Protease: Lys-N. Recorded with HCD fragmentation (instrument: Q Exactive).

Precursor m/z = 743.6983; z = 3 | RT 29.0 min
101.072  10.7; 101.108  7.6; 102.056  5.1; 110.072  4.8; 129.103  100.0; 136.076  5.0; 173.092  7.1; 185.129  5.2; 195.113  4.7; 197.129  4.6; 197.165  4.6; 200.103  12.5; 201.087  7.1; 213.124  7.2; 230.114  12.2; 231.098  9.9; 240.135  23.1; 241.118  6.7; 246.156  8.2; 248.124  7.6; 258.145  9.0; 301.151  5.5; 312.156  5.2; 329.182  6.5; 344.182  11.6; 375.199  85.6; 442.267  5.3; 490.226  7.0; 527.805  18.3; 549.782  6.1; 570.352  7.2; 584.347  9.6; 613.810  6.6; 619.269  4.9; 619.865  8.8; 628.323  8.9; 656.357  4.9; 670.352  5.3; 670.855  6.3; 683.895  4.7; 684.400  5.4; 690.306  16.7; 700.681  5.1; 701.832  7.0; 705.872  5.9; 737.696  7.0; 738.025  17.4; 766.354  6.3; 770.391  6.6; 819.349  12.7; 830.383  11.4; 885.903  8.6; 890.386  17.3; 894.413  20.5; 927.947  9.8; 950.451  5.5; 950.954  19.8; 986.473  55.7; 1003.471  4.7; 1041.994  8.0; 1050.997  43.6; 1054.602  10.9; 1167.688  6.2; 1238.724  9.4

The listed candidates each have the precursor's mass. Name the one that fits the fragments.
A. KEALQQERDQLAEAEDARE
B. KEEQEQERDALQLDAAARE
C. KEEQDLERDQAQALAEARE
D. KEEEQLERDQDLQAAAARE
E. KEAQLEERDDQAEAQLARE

A, sequence KEALQQERDQLAEAEDARE. Matched b and y fragment ions: 23 for A, 5 for B, 5 for C, 5 for D and 8 for E.

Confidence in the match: 0.99
Interpreted peaks: y3 = 375.199; y4 = 490.226; y5 = 619.269; y6 = 690.306; y7 = 819.349; y8 = 890.386; y9 = 1003.471; y12(2+) = 701.832; y13(2+) = 766.354; y14(2+) = 830.383; y15(2+) = 894.413; y16(2+) = 950.954; y17(2+) = 986.473; y18(2+) = 1050.997; b2 = 258.145; b3 = 329.182; b4 = 442.267; b9(2+) = 549.782; b10(2+) = 613.810; b11(2+) = 670.352; b12(2+) = 705.872; b13(2+) = 770.391; b16(2+) = 927.947; y15-17(2+) = 885.903; y18-18(2+) = 1041.994; b2-18 = 240.135; b2-17 = 241.118; b3-17 = 312.156; b4-17(2+) = 213.124; a1 = 101.108; precursor-18(3+) = 737.696; precursor-17(3+) = 738.025; int EA-28 = 173.092; int AL = 185.129; int EA = 201.087; Q immonium = 101.072; E immonium = 102.056; b11(2+)+i = 670.855